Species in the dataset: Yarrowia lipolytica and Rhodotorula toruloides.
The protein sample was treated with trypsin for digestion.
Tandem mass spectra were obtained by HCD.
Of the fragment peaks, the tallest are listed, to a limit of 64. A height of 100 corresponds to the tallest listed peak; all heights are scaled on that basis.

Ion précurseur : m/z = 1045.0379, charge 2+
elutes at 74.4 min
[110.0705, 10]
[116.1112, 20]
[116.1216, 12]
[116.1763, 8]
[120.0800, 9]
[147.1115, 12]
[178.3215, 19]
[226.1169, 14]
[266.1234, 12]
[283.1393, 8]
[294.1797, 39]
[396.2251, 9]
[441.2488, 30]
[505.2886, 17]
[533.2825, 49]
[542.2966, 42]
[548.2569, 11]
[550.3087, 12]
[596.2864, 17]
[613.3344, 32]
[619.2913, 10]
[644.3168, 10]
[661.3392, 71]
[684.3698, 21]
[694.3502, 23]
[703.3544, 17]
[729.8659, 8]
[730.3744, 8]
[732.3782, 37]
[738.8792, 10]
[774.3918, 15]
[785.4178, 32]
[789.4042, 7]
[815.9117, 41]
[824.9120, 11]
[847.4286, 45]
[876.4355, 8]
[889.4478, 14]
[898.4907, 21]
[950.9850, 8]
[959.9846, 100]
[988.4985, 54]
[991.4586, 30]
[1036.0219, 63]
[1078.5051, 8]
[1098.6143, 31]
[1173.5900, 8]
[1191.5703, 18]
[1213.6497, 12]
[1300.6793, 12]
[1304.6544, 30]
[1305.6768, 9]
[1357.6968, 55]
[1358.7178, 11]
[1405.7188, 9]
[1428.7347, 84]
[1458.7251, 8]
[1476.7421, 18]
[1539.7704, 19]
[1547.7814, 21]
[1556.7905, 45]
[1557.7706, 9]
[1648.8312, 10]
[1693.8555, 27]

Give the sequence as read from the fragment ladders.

From precursor m/z 1045.0379 and charge 2+, the neutral mass comes to 2088.061 Da.

y-ion ladder, read starting at the C-terminus, from H2O plus a proton (19.018):
y1 147.1115: +128.0937 = K
y2 294.1797: +147.0682 = F
y3 441.2488: +147.0691 = F
y4 542.2966: +101.0478 = T
y5 613.3344: +71.0378 = A
y6 684.3698: +71.0354 = A
y7 785.4178: +101.0480 = T
y8 898.4907: +113.0729 = L/I
y10 1098.6143: +200.1236 = possibly L/I + S, or T + V (order not shown)
y11 1213.6497: +115.0354 = D
y12 1300.6793: +87.0296 = S
y13 1357.6968: +57.0175 = G
y14 1428.7347: +71.0379 = A
y15 1556.7905: +128.0558 = Q
y16 1693.8555: +137.0650 = H
From the final y ion to the full peptide (MH+): 395.21 = an unassigned stretch

b ions in order from the N-terminus, measured from a proton (1.007):
b? 396.2251: +395.2178 = an unassigned stretch
b? 533.2825: +137.0574 = H
b? 661.3392: +128.0567 = Q
b? 732.3782: +71.0390 = A
b? 789.4042: +57.0260 = G
b? 876.4355: +87.0313 = S
b? 991.4586: +115.0231 = D
b? 1078.5051: +87.0465 = S
b? 1191.5703: +113.0652 = L/I
b? 1304.6544: +113.0841 = L/I
b? 1405.7188: +101.0644 = T
b? 1476.7421: +71.0233 = A
b? 1547.7814: +71.0393 = A
b? 1648.8312: +101.0498 = T
Subtracting water and the last b ion from MH+: 422.23 = an unassigned stretch

From these steps alone: [395.2178]HQAGSDSLLTAATFFK. L = Leu or Ile.

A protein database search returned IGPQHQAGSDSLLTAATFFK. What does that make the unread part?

IGPQ accounts for the 395.2178 gap (calc. 395.217).
Peptide mass: 2088.064 Da (calculated).

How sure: 99%
Fragment ions:
| m/z | ion |
|---|---|
| 959.9846 | y18²⁺ |
| 1428.7347 | y14 |
| 661.3392 | b6 |
| 1036.0219 | precursor-H2O²⁺ |
| 1357.6968 | y13 |
| 988.4985 | y19²⁺ |
| 533.2825 | b5 |
| 1556.7905 | y15 |
| 847.4286 | y16²⁺ |
| 542.2966 | y4 |
| 815.9117 | b17-H2O²⁺ |
| 294.1797 | y2 |
| 732.3782 | b7 |
| 613.3344 | y5 |
| 785.4178 | y7 |
| 1098.6143 | y10 |
| 1304.6544 | b13 |
| 441.2488 | y3 |
| 991.4586 | b10 |
| 1693.8555 | y16 |
| 694.3502 | b14-H2O²⁺ |
| 898.4907 | y8 |
| 1547.7814 | b16 |
| 684.3698 | y6 |
| 1539.7704 | y15-NH3 |
| 1476.7421 | b15 |
| 1191.5703 | b12 |
| 505.2886 | a5 |
| 703.3544 | b14²⁺ |
| 596.2864 | b12²⁺ |
| 774.3918 | b16²⁺ |
| 889.4478 | b18-H2O²⁺ |
| 226.1169 | internal PQ |
| 1300.6793 | y12 |
| 266.1234 | internal QH |
| 1213.6497 | y11 |
| 147.1115 | y1 |
| 824.9120 | b17²⁺ |
| 1648.8312 | b17 |
| 644.3168 | b6-NH3 |
| 110.0705 | H immonium |
| 738.8792 | b15²⁺ |
| 619.2913 | internal PQHQAG |
| 396.2251 | b4 |
| 1405.7188 | b14 |
| 120.0800 | F immonium |
| 876.4355 | b9 |
| 950.9850 | y18-H2O²⁺ |
| 1458.7251 | b15-H2O |
| 283.1393 | internal GPQ |
| 730.3744 | b15-H2O²⁺ isotope |
| 1078.5051 | b11 |
| 729.8659 | b15-H2O²⁺ |
| 789.4042 | b8 |